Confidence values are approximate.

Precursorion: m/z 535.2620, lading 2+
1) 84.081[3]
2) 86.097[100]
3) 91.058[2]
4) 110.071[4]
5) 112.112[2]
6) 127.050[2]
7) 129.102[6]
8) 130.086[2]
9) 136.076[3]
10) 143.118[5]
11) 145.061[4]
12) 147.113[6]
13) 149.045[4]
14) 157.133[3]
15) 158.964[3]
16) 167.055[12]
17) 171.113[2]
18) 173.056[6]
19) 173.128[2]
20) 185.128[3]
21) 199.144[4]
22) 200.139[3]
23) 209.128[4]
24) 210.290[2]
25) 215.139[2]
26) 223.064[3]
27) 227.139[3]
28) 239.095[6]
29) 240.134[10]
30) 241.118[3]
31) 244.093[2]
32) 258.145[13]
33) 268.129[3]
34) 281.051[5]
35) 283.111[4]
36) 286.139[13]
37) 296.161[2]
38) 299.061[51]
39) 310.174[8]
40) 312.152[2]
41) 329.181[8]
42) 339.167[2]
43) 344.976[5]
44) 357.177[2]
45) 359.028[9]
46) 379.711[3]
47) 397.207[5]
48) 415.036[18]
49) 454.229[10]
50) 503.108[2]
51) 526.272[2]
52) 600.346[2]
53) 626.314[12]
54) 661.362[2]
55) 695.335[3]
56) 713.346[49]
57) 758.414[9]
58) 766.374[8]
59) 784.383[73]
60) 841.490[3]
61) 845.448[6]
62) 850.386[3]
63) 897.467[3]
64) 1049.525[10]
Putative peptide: N(+0.98)GIASTAGSYK
How sure: secure
PTMs: deamidation on N1 | Calculated monoisotopic mass: 1068.5088 Da | Error: +0.6 ppm | Matched intensity: 63% | Bond coverage: 8 of 10 | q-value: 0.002 | Taxon: Nitrososphaera viennensis | Measured neutral mass: 1068.509 Da | Stretches of unproven order: N1-G2, T6-A7
Ion assignments:
84.081	Imm-K-NH3
86.097	Imm-L/I
129.102	y1-H2O
130.086	y1-NH3
136.076	Imm-Y
143.118	GI-CO internal
145.061	a2
147.113	y1
157.133	IA-CO internal
171.113	GI internal
173.056	b2
185.128	IA internal
258.145	a3
268.129	b3-H2O
286.139	b3
310.174	y2
329.181	a4
339.167	b4-H2O
357.177	b4
397.207	y3
454.229	y4
626.314	y6
695.335	y7-H2O
713.346	y7
766.374	y8-H2O
784.383	y8
897.467	y9

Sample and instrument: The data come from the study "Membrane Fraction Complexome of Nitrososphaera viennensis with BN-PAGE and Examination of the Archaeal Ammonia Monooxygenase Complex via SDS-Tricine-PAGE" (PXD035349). Sample: Nitrososphaera viennensis EN76. Sample details: strain: EN76; material: membrane fraction; medium: freshwater medium with ammonium chloride and pyruvate; setting: continuous bioreactor culture; extract: n-dodecyl-beta-D-maltoside solubilised membrane proteins, gel bands. Protein cleavage by trypsin. Instrument of acquisition: Q Exactive HF. Where isotope peaks gave a fragment's charge, it was converted to its singly charged m/z.